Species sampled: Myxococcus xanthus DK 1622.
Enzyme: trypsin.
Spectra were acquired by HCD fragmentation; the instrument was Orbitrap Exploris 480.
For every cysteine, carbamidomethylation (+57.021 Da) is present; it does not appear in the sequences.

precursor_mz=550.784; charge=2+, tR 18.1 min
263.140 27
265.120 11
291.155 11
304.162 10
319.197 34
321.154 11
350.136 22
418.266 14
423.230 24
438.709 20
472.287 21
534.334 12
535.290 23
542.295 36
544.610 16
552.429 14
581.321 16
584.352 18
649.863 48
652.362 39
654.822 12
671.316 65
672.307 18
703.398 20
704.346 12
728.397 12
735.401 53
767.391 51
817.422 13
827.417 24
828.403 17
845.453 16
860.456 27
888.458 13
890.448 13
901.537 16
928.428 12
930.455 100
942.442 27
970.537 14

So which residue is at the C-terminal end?
That is lysine (K).

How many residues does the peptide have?
10 residues in total.

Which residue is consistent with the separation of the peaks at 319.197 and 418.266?
The gap equals 99.069 and corresponds to valine (V), which has a residue mass of 99.068.

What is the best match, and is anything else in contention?
AVYDAYVTAK
Assignment confidence: 0.99
Runners-up: none

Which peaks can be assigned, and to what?
319.197 y3, 350.136 internal YDA, 418.266 y4, 581.321 y5, 652.362 y6, 767.391 y7, 930.455 y8

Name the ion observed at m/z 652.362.
Identity of m/z 652.362: y6 - the last 6 residues (AYVTAK), charge 1+.

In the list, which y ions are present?
y3, y4, y5, y6, y7 and y8.

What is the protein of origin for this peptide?
Uncharacterized protein (MXAN_0371, Q1DFC8), residues 343 to 352.